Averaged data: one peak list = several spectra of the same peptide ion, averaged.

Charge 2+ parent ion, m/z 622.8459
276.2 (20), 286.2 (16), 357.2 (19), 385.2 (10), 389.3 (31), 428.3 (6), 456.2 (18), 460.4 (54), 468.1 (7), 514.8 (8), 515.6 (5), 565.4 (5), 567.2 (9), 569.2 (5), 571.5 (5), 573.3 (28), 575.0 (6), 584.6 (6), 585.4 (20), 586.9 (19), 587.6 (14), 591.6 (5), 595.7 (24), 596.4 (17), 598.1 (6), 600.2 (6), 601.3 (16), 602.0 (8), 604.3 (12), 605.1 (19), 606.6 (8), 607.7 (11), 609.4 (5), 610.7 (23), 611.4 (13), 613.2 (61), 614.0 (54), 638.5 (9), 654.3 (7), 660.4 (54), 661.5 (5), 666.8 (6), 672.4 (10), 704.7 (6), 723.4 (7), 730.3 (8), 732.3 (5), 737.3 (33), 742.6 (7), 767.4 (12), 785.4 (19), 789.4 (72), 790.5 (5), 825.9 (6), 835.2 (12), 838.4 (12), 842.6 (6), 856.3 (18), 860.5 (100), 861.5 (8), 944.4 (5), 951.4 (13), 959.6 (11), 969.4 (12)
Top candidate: LGDVAESIAITR
Probability: 0.99
Alternative assignments: none found
PTMs: none
Calculated monoisotopic mass: 1243.6772 Da
Backbone bonds with an ion: 8 of 11
Species: Schizosaccharomyces pombe
Residues whose order the peaks leave open: L1-D3, T11-R12
Labelled peaks:
276.2 20 y2
286.2 16 b3
357.2 19 a4
385.2 10 b4
389.3 31 y3
428.3 6 a5
456.2 18 b5
460.4 54 y4
468.1 7 ?
514.8 8 ?
515.6 5 ?
565.4 5 ?
567.2 9 b6-H2O
569.2 5 ?
571.5 5 ?
573.3 28 y5
575.0 6 ?
584.6 6 ?
585.4 20 b6
586.9 19 ?
587.6 14 ?
591.6 5 ?
595.7 24 ?
596.4 17 ?
598.1 6 ?
600.2 6 ?
601.3 16 ?
602.0 8 ?
604.3 12 ?
605.1 19 ?
606.6 8 ?
607.7 11 ?
609.4 5 ?
610.7 23 ?
611.4 13 ?
613.2 61 ?
614.0 54 ?
638.5 9 ?
654.3 7 b7-H2O
660.4 54 y6
661.5 5 y6 isotope
666.8 6 ?
672.4 10 b7
704.7 6 ?
723.4 7 ?
730.3 8 ?
732.3 5 ?
737.3 33 ?
742.6 7 ?
767.4 12 b8-H2O
785.4 19 b8
789.4 72 y7
790.5 5 y7 isotope
825.9 6 ?
835.2 12 ?
838.4 12 b9-H2O
842.6 6 y8-H2O
856.3 18 b9
860.5 100 y8
861.5 8 y8 isotope
944.4 5 ?
951.4 13 b10-H2O
959.6 11 y9
969.4 12 b10

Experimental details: The origin of the sample is Schizosaccharomyces pombe. Tandem mass spectra were obtained by CID. Fragment tolerance: 0.5 m/z.